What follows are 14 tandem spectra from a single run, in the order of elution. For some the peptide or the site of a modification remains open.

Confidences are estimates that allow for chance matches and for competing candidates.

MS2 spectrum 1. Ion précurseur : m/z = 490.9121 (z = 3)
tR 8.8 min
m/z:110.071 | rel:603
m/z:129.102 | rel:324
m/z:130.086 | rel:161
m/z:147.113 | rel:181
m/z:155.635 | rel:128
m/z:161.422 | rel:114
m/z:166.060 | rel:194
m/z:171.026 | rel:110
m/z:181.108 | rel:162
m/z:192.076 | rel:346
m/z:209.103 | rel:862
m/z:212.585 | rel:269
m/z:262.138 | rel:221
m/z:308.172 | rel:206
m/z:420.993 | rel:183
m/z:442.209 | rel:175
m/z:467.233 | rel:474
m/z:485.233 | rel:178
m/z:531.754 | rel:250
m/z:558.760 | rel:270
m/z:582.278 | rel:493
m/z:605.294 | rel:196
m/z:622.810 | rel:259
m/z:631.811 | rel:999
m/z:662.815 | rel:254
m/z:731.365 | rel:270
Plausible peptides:
1. AHVTHH[+57.0215]SRPEDK (low, 40%)
2. AHVTH[+57.0215]HSRPEDK (very low, 30%)
3. other (very low, 30%)
Same sequence; the site is what is uncertain.
Fragment ions (first sequence): H immonium (110.071), y1-H2O (129.102), y1-NH3 (130.086), y1 (147.113), a2 (181.108), b2 (209.103), y2 (262.138), b3 (308.172), y11^3 (467.233), p-NH3^3 (485.233), y8^2 (531.754), y9^2 (582.278), b10^2 (605.294), y10-H2O^2 (622.810), y10^2 (631.811), b11^2 (662.815), y6 (731.365)

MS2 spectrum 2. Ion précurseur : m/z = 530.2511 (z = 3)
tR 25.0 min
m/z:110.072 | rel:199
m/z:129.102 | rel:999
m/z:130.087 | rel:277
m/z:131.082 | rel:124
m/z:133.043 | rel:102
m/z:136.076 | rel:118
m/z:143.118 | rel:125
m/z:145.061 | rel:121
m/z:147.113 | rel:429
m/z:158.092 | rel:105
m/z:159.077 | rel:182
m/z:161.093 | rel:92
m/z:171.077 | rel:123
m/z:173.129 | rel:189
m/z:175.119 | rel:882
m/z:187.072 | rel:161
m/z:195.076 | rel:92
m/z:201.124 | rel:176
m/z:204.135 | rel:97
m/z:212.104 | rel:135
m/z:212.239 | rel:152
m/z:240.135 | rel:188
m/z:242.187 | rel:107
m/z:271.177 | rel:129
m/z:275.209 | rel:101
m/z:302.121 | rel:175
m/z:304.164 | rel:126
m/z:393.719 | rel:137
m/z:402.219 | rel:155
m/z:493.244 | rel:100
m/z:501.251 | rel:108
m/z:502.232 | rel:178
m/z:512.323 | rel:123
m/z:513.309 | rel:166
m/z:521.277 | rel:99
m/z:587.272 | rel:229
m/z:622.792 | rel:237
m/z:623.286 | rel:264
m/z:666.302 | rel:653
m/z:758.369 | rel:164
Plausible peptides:
1. GSLSAGDKDH[+57.0215]AC[+57.0215]SVK (moderate, 65%)
2. other (very low, 35%)
Fragment ions: H immonium (110.072), y1-H2O (129.102), y1-NH3 (130.087), C(cam) immonium (133.043), b2 (145.061), y1 (147.113), b3-H2O (240.135), y4 (493.244), y8^2 (501.251), y10^2 (587.272), y11^2 (622.792), y12^2 (666.302), y6 (758.369)

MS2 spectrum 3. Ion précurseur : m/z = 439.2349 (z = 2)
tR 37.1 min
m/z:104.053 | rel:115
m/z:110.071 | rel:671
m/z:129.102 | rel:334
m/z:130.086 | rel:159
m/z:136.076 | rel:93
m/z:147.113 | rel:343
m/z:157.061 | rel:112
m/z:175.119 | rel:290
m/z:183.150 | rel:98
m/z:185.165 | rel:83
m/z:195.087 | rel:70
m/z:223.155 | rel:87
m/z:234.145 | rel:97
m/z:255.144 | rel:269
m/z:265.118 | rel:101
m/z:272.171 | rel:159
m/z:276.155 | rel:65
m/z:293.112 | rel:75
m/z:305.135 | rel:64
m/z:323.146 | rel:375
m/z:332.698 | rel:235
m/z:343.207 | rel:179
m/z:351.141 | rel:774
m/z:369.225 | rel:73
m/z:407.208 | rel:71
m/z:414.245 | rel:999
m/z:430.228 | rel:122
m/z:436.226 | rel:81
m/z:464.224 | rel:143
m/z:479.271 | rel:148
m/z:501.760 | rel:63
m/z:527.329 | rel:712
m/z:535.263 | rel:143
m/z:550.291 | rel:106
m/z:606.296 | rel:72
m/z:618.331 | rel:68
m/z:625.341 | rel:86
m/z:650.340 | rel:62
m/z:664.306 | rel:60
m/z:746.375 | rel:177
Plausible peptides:
1. [+27.9949]-AGGHIAAPR (high, 90%)
Backbone bonds with an ion: 7 of 8 | Source protein: Pulmonary surfactant-associated protein A (Sftpa1, P35242) | Location: 158-166 | Protein's organism: Mus musculus
Fragment ions: H immonium (110.071), b2 (157.061), y1 (175.119), internal GH (195.087), y2-NH3 (255.144), y2 (272.171), a4 (323.146), y6^2 (332.698), y3 (343.207), b4 (351.141), y4 (414.245), p-H2O^2 (430.228), a5 (436.226), b5 (464.224), y5 (527.329), b6 (535.263), b7 (606.296)

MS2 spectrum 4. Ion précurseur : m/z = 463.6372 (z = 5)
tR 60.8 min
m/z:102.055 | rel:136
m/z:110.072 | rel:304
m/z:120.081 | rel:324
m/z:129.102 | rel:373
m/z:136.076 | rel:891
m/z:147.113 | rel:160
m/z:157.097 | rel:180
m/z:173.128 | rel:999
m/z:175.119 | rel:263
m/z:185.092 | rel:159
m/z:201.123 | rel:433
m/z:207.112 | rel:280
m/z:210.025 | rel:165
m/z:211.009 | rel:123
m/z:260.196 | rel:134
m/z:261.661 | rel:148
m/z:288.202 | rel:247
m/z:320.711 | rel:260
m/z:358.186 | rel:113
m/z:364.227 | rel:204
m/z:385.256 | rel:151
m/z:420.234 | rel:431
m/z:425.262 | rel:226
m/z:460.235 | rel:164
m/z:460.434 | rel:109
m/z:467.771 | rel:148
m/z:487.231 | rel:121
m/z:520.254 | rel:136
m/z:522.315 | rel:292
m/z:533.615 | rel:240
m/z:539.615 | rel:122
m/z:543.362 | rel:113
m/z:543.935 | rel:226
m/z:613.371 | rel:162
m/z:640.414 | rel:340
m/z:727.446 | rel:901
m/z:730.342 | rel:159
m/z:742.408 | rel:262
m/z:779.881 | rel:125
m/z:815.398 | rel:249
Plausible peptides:
1. SRHEEH[+57.0215]ERPPFVAYPHLR (very low, 15%)
2. SRH[+57.0215]EEHERPPFVAYPHLR (very low, 15%)
3. other (moderate, 70%)
Same sequence; the site is what is uncertain.
Fragment ions (first sequence): E immonium (102.055), H immonium (110.072), F immonium (120.081), Y immonium (136.076), y1 (175.119), y4^2 (261.661), y2 (288.202), y3 (425.262), p-NH3^5 (460.235), p-NH3^5 13C (460.434), b11^3 (487.231), b12^3 (520.254), y4 (522.315), b13^3 (543.935), b11^2 (730.342), b12^2 (779.881), b13^2 (815.398)

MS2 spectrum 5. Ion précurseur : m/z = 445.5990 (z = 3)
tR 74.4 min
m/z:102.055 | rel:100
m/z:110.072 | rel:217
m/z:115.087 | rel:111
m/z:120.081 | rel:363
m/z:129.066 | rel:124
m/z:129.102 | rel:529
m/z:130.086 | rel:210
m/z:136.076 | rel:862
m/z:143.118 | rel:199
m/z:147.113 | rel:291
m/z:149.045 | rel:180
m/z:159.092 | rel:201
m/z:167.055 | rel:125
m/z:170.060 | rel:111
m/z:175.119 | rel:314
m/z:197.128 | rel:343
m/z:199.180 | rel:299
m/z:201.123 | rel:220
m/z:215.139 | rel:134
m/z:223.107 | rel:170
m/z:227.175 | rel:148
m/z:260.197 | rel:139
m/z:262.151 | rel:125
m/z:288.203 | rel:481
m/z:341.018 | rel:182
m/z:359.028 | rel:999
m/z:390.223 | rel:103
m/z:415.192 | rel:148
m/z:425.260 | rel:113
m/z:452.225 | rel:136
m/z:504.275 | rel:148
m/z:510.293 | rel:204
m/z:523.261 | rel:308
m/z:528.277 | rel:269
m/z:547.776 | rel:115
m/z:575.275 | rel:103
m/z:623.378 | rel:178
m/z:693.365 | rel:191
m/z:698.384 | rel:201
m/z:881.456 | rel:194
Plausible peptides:
1. KVHAYIISYLK (high, 85%)
2. other (very low, 15%)
Backbone bonds with an ion: 4 of 10 | Source protein: EH domain-containing protein 4 (Ehd4, Q9EQP2) | Location: 308-318 | Protein's organism: Mus musculus
Fragment ions: H immonium (110.072), y1-H2O (129.102), y1-NH3 (130.086), Y immonium (136.076), y1 (147.113), y2 (260.197), y4 (510.293), y5 (623.378)

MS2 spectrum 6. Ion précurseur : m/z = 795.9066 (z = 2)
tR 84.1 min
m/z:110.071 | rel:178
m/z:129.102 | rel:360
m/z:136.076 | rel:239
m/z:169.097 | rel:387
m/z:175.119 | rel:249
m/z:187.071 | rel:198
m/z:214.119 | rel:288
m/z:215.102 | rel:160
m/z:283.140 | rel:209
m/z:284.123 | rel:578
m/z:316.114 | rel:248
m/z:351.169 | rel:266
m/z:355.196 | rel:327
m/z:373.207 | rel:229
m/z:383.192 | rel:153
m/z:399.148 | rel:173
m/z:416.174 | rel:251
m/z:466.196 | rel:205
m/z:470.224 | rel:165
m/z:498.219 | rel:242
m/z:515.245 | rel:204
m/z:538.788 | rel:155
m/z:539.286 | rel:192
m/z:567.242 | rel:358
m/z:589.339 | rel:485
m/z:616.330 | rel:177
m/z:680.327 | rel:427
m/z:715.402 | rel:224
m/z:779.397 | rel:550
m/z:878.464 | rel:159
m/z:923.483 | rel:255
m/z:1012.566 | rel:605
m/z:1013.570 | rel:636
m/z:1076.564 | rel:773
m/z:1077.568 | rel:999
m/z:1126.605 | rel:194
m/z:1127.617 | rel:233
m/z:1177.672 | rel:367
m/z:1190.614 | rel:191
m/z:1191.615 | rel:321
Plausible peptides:
1. VN[+0.9840]SVNPTVVLTDM[+15.9949]GK (moderate, 80%)
2. other (very low, 20%)
Fragment ions: y1-H2O (129.102), b2 (215.102), b3-H2O (284.123), y3 (351.169), b4-H2O (383.192), internal N[+0.9840]SVN (416.174), y4 (466.196), b5-NH3 (498.219), b5 (515.245), y10^2 (538.788), y10^2 13C (539.286), y5 (567.242), y6-CH4SO (616.330), y6 (680.327), y7-CH4SO (715.402), y7 (779.397), y8 (878.464), y10-CH4SO (1012.566), y10-CH4SO 13C (1013.570), y10 (1076.564), y10 13C (1077.568), y11-CH4SO (1126.605), y11-CH4SO 13C (1127.617), y11 (1190.614)

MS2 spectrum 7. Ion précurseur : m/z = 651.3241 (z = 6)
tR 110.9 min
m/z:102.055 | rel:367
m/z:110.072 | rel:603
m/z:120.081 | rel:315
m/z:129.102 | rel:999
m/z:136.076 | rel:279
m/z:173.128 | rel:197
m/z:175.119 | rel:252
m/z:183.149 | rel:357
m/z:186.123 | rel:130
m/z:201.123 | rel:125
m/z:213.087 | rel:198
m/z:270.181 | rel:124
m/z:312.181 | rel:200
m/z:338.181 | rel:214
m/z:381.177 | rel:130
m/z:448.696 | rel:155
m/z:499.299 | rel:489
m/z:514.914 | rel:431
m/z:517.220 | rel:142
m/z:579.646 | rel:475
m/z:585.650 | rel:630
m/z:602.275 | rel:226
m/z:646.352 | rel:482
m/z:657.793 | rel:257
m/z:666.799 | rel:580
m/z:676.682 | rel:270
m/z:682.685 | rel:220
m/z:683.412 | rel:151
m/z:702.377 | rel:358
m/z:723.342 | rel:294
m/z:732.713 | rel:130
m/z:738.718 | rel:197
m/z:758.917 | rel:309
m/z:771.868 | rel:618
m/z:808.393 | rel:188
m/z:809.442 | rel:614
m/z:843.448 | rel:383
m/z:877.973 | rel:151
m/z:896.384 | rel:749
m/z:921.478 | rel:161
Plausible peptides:
1. EGKPVYISLPH[+57.0215]FLHASPDVSEPIEGLHPNEDEHR (very low, 10%)
2. EGKPVYISLPHFLH[+57.0215]ASPDVSEPIEGLHPNEDEHR (very low, 10%)
3. EGK[+57.0215]PVYISLPHFLHASPDVSEPIEGLHPNEDEHR (very low, 5%)
4. other (moderate, 75%)
Same sequence; the site is what is uncertain.
Fragment ions (first sequence): a1 (102.055), H immonium (110.072), F immonium (120.081), Y immonium (136.076), internal IS-CO (173.128), y1 (175.119), internal GK (186.123), internal IS (201.123), internal PD (213.087), y2 (312.181), y7^2 (448.696), y13^3 (514.914), y10^2 (602.275), y11-H2O^2 (657.793), y11^2 (666.799), b18^3 (682.685), y12^2 (723.342), y13^2 (771.868), y7 (896.384)

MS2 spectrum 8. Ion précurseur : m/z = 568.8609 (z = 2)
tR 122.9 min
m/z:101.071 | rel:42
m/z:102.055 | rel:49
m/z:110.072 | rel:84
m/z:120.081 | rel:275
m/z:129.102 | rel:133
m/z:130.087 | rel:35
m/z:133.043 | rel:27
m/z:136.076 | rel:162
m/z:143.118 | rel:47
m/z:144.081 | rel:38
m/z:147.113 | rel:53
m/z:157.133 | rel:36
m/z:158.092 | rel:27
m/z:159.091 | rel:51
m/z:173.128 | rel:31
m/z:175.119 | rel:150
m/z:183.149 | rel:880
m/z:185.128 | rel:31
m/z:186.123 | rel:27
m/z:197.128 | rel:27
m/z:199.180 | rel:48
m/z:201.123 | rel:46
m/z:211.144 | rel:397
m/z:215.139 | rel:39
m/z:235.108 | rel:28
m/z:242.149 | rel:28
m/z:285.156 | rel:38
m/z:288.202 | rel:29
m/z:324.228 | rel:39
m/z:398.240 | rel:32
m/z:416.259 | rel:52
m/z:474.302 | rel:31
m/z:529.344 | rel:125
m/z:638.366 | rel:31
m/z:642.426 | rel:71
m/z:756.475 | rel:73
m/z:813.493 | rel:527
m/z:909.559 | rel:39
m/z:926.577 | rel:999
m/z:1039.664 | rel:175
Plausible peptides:
1. PILGNLLQLR (moderate, 75%)
2. PLLGNLLQLR (very low, 20%)
Leucine and isoleucine cannot be told apart here.
Fragment ions (first sequence): Q immonium (101.071), y1-NH3 (158.092), y1 (175.119), a2 (183.149), b2 (211.144), internal LQ (242.149), internal LGN (285.156), y2 (288.202), b3 (324.228), internal ILGN (398.240), y3 (416.259), y4 (529.344), y5 (642.426), y6 (756.475), y7 (813.493), y8-NH3 (909.559), y8 (926.577), y9 (1039.664)

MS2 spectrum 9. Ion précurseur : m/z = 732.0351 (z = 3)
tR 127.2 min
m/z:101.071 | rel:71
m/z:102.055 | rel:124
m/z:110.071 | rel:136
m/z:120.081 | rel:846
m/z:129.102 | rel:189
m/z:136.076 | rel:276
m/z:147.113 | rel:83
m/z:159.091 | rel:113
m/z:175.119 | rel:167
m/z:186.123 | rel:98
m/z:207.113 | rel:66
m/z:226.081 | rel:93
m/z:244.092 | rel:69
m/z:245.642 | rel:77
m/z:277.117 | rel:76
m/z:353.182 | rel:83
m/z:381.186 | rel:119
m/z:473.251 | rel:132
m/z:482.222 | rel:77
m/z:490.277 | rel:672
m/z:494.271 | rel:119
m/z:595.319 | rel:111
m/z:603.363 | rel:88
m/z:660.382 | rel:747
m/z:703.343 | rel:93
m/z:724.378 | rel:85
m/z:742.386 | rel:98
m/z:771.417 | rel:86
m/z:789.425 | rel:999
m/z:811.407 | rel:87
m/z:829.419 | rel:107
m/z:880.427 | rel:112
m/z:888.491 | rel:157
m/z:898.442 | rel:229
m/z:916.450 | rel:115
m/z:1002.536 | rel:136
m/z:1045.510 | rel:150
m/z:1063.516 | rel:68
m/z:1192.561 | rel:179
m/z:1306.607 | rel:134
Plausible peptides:
1. SVH[+57.0215]ITFSSFENVEGLPAFR (low, 60%)
2. [+57.0215]-SVHITFSSFENVEGLPAFR (very low, 10%)
3. other (very low, 30%)
Same sequence; the site is what is uncertain.
Fragment ions (first sequence): E immonium (102.055), H immonium (110.071), F immonium (120.081), y1 (175.119), internal EN-H2O (226.081), internal EN (244.092), y4^2 (245.642), internal FE (277.117), b3 (381.186), y4-NH3 (473.251), y4 (490.277), b4 (494.271), b5 (595.319), y5 (603.363), y6 (660.382), b12^2 (703.343), b6-H2O (724.378), b6 (742.386), y7-H2O (771.417), y7 (789.425), b7-H2O (811.407), b7 (829.419), y8 (888.491), b8-H2O (898.442), b8 (916.450), y9 (1002.536), b9-H2O (1045.510), b9 (1063.516), b10 (1192.561), b11 (1306.607)

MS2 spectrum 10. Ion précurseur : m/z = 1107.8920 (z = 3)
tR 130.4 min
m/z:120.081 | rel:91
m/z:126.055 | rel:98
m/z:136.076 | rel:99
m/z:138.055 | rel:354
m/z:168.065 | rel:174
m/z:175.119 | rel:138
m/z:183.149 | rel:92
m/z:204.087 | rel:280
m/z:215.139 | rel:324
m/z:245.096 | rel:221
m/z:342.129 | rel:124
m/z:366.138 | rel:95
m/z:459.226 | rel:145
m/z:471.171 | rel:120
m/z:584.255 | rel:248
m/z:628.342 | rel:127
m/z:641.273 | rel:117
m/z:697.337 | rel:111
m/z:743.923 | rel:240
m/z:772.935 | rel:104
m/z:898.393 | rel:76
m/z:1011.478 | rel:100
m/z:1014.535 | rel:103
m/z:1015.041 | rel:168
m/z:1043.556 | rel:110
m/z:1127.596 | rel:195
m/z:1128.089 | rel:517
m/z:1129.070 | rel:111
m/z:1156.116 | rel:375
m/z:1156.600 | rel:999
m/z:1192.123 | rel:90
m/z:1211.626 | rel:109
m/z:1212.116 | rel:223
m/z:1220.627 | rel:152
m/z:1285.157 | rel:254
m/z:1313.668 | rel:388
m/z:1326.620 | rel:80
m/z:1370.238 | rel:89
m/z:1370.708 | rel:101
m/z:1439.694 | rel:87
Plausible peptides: unknown

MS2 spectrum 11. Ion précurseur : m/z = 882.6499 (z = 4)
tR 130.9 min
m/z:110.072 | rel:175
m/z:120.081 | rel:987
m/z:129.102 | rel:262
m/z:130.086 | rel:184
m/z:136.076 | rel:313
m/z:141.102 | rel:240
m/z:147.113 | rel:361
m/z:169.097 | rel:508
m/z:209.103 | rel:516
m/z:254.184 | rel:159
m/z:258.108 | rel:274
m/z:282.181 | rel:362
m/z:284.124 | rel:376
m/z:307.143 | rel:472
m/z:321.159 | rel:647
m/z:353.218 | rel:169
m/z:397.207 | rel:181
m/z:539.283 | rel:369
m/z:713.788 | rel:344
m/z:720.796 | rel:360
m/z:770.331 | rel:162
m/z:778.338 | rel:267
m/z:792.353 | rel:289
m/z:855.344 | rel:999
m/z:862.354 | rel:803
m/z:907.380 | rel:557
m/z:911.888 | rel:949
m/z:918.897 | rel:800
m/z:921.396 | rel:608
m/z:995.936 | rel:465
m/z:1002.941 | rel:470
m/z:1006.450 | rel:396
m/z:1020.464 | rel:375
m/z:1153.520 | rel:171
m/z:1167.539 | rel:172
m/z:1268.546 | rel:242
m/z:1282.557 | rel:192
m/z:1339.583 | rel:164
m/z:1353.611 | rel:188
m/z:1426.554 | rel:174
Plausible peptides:
1. AHC[+71.0371]LSEVEHDTM[+15.9949]PADLPAIAADFVEDQEVC[+57.0215]K (very low, 30%)
2. other (moderate, 70%)
Fragment ions: H immonium (110.072), F immonium (120.081), y1-H2O (129.102), y1-NH3 (130.086), internal PA-CO (141.102), y1 (147.113), internal PA (169.097), b2 (209.103), internal QE (258.108), internal LPA (282.181), internal PAD (284.124), y2 (307.143), internal PAIA (353.218), internal PADL (397.207), internal PAIAAD (539.283), b12^2 (720.796), y6 (778.338), b22^3 (792.353), b15^2 (862.354), y7 (907.380), b16^2 (918.897), b18^2 (1002.941), y8 (1006.450), y9 (1153.520), y10 (1268.546), y11 (1339.583)

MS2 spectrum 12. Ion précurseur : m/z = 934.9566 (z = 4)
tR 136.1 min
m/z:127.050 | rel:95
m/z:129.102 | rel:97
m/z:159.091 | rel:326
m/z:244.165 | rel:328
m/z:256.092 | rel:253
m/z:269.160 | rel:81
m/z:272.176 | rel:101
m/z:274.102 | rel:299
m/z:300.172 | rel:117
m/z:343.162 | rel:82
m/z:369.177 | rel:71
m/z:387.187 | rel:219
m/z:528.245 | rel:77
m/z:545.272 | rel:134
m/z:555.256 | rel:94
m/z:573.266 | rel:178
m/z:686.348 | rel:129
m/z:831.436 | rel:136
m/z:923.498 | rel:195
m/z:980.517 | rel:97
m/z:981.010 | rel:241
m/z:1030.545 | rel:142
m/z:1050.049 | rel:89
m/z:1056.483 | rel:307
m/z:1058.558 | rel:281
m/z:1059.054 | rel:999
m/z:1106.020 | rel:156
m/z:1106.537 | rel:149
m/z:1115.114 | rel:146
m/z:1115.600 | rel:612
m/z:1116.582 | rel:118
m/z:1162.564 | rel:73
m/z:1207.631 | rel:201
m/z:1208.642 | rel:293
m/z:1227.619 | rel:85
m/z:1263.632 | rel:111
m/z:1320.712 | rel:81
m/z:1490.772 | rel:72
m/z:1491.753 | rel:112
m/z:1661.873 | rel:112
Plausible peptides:
1. KVVNLN[+0.9840]GELGDSWIVPLDNLTKDDLDEEEDTHL (low, 50%)
2. KVVN[+0.9840]LNGELGDSWIVPLDNLTKDDLDEEEDTHL (very low, 10%)
3. other (low, 40%)
Same sequence; the site is what is uncertain.
Fragment ions (first sequence): W immonium (159.091), y2 (269.160), y18^2 (1056.483), y19^2 (1106.020), y20^2 (1162.564), b12 (1227.619)

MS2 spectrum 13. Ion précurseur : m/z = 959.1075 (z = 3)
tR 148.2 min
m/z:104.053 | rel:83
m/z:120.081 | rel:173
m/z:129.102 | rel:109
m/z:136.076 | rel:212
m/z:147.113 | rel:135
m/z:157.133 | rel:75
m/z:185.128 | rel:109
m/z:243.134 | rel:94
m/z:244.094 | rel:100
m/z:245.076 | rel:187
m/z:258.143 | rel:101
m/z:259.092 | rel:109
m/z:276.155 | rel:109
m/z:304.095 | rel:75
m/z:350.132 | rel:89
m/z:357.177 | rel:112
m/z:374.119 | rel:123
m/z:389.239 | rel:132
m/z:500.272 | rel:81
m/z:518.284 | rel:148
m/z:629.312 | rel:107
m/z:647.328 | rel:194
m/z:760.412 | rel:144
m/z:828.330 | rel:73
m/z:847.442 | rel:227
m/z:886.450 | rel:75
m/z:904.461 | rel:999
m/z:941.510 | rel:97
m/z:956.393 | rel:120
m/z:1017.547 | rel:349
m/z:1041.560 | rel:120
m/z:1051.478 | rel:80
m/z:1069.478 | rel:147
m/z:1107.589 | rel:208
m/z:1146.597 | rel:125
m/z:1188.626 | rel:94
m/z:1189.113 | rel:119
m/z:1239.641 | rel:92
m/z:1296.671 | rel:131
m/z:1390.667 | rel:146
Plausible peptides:
1. YGESYLDQILN[+0.9840]GMDEELGSLEELEK (high, 95%)
Backbone bonds with an ion: 15 of 24 | Source protein: Ankyrin-1 (Ank1, Q02357) | Location: 1020-1044 | Protein's organism: Mus musculus
Fragment ions: M immonium (104.053), y1-H2O (129.102), Y immonium (136.076), y1 (147.113), internal EL (243.134), internal DQ (244.094), internal DE (245.076), y2-H2O (258.143), internal EE (259.092), y2 (276.155), internal N[+0.9840]GM (304.095), b3 (350.132), internal LDQ (357.177), internal DEE (374.119), y3 (389.239), y4-H2O (500.272), y4 (518.284), y5-H2O (629.312), y5 (647.328), y6 (760.412), b7 (828.330), y7 (847.442), y8-H2O (886.450), y8 (904.461), b8 (956.393), y9 (1017.547), b9-H2O (1051.478), b9 (1069.478), y10 (1146.597), y12 (1390.667)

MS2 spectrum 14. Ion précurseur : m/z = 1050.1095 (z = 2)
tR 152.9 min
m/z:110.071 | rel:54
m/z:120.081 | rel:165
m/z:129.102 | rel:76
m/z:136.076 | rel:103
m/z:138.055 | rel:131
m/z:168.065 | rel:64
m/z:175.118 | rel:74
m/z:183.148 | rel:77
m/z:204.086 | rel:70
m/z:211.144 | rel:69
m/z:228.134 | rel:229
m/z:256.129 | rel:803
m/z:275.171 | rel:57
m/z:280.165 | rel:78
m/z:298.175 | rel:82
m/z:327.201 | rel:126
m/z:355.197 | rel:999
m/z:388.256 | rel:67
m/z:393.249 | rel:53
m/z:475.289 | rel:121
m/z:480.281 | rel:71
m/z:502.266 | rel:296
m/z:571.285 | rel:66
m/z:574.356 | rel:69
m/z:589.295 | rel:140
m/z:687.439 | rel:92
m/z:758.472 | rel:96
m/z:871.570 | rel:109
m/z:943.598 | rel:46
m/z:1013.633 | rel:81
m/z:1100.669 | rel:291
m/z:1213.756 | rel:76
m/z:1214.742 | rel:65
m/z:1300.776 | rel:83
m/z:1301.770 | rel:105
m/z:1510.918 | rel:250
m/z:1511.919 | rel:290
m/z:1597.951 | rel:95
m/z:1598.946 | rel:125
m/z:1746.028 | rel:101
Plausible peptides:
1. [+27.9949]-NIVFSPLSISAALALVSLGAK (low, 45%)
2. [+27.9949]-NIVFSPLSISAALAIVSLGAK (low, 45%)
Leucine and isoleucine cannot be told apart here.
Fragment ions (first sequence): F immonium (120.081), y1-H2O (129.102), internal PL-CO (183.148), internal PL (211.144), a2 (228.134), b2 (256.129), y3 (275.171), internal SPL-H2O (280.165), internal SPL (298.175), a3 (327.201), b3 (355.197), y4 (388.256), y5 (475.289), b4 (502.266), b5-H2O (571.285), y6 (574.356), b5 (589.295), y7 (687.439), y8 (758.472), y9 (871.570), y11 (1013.633), y12 (1100.669), y13 (1213.756), y14 (1300.776), y14 13C (1301.770), y16 (1510.918), y16 13C (1511.919), y17 (1597.951), y17 13C (1598.946)

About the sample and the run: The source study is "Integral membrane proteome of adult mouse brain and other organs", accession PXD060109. Material from Mus musculus was analysed. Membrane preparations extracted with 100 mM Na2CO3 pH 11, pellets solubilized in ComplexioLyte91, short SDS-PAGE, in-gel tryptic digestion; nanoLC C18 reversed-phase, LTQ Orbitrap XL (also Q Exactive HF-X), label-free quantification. The sample: genotype: wild type; material: lung; extract: integral membrane fraction (carbonate-extracted); time: adult. Enzymatic digestion was performed using trypsin.